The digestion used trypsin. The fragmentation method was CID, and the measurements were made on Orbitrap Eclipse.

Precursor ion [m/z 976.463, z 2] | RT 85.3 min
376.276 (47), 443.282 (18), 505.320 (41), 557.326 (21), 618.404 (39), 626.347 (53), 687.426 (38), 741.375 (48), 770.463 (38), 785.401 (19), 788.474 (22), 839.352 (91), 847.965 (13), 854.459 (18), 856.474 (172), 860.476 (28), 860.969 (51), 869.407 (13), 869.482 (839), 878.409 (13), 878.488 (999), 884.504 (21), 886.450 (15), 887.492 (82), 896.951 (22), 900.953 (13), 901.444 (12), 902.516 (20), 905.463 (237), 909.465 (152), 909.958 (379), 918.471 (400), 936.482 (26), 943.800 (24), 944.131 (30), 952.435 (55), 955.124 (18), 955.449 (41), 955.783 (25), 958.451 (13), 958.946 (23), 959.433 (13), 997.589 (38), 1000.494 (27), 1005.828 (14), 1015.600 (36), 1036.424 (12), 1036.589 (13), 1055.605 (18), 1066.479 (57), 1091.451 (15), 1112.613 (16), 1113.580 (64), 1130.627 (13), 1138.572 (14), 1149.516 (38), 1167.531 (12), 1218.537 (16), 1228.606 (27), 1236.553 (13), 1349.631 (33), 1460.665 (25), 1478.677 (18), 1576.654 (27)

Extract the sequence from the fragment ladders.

For precursor m/z 976.463 and charge 2+: neutral mass 1950.911 Da.

We read the y series from the C-terminus, starting from water plus a proton (19.018):
y1 376.276: +357.258 = K(+229.16)
y2 505.320: +129.044 = E
y3 618.404: +113.084 = L/I
y4 785.401: +166.997 = S(+79.97)
y5 886.450: +101.049 = T
y6 1000.494: +114.044 = N
y7 1113.580: +113.086 = L/I
y8 1228.606: +115.026 = D
Remainder from the last y ion to MH+: 723.31 = a gap (residues unknown)

Here is the b series, read from the N-terminus and starting from a proton (1.007):
b2 443.282: +442.275 = tentatively G + R, or N + V, after taking off the terminal +229.16, order unknown
b3 557.326: +114.044 = N
b 839.352: +282.026 = a gap (residues unknown)
b 952.435: +113.083 = L/I
b 1066.479: +114.044 = N
b 1167.531: +101.052 = T
b 1576.654: +409.123 = a gap (residues unknown)
MH+ - H2O - last b ion: 357.25 = K(+229.16)

Given the precursor mass, the b ion at 557.326 and the y ion at 1228.606 break bonds that are 166.99 apart: S(+79.97)

The steps fix (442.275 Da)NS(ph)DLNTS(ph)LEK(tmt), where a mass stands for residues that they leave open. Mass does not tell L from I, so L stands for either.

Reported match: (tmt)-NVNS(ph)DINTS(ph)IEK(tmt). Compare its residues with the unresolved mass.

442.275 = (tmt)-NV (calculated 442.274)
The peptide's calculated mass is 1950.911 Da.

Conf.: 0.99
Fragment annotation: {"376.276": "y_1", "443.282": "b_2", "505.320": "y_2", "557.326": "b_3", "618.404": "y_3", "626.347": "b_4-H3PO4", "687.426": "y_4-H3PO4", "741.375": "b_5-H3PO4", "785.401": "y_4", "788.474": "y_5-H3PO4", "839.352": "b_5", "854.459": "b_6-H3PO4", "886.450": "y_5", "902.516": "y_6-H3PO4", "952.435": "b_6", "1000.494": "y_6", "1015.600": "y_7-H3PO4", "1066.479": "b_7", "1113.580": "y_7", "1130.627": "y_8-H3PO4", "1149.516": "b_8-H2O", "1167.531": "b_8", "1228.606": "y_8", "1236.553": "b_9-H3PO4", "1349.631": "b_10-H3PO4", "1478.677": "b_11-H3PO4", "1576.654": "b_11"}